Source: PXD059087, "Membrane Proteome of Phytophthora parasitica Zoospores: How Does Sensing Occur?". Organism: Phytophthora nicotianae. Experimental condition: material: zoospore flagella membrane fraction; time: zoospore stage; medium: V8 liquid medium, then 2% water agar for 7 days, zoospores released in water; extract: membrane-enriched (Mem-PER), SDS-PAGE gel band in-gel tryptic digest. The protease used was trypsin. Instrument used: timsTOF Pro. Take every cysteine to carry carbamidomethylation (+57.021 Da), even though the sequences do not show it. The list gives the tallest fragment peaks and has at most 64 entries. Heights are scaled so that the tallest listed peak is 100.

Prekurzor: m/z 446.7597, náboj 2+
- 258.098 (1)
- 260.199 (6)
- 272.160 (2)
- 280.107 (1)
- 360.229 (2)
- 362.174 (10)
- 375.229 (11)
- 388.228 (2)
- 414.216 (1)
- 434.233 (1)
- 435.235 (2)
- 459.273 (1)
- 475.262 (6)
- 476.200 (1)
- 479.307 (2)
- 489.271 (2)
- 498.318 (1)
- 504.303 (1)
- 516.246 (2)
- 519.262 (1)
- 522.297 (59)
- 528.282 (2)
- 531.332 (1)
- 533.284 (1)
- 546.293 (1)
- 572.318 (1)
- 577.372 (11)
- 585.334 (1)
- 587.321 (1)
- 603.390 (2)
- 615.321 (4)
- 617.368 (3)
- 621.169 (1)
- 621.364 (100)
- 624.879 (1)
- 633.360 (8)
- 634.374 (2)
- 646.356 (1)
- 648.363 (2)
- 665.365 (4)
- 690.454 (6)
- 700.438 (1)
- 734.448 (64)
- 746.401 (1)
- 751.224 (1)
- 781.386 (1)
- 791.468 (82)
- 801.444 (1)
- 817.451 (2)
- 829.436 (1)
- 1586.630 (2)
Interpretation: TGLVFDLK, probability 99%
Modified residues: none
Monoisotopic mass: 891.5066 Da
Explained intensity: 79%
Backbone bonds with an ion: 7 of 7
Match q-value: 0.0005
Stretches of unproven order: none
Fragment ions: [(260.199, "y2"), (375.229, "y3"), (522.297, "y4"), (621.364, "y5"), (734.448, "y6"), (791.468, "y7"), (272.160, "b3"), (746.401, "b7"), (615.321, "b6-H2O"), (360.229, "int LVF"), (362.174, "int VFD")]